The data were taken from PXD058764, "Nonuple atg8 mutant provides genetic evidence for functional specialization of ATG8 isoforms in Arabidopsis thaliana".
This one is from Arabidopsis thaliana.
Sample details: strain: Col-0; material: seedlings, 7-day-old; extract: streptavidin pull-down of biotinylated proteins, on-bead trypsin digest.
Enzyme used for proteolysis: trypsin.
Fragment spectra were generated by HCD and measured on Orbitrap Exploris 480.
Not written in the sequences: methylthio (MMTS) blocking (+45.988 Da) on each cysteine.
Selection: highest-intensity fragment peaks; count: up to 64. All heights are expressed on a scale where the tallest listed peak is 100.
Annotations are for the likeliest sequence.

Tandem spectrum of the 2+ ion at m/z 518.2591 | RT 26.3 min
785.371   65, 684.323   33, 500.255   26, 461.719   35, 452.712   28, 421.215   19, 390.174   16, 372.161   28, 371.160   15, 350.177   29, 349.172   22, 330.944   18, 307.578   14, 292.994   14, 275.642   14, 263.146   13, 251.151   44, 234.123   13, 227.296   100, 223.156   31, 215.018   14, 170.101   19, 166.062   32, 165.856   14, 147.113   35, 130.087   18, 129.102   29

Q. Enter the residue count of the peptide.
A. It has 9 residues.

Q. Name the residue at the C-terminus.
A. K (lysine).

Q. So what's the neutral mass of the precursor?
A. Neutral mass: 1034.504 Da; formula: (m/z − 1.00728) × 2.

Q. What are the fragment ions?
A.
m/z 129.102: y1-H2O
m/z 130.087: y1-NH3
m/z 147.113: y1
m/z 223.156: a2
m/z 251.151: b2
m/z 452.712: y8-H2O++
m/z 461.719: y8++
m/z 684.323: y6
m/z 785.371: y7

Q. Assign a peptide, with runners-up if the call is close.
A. LHTSESSFK, secure

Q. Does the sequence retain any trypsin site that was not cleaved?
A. Count: 0.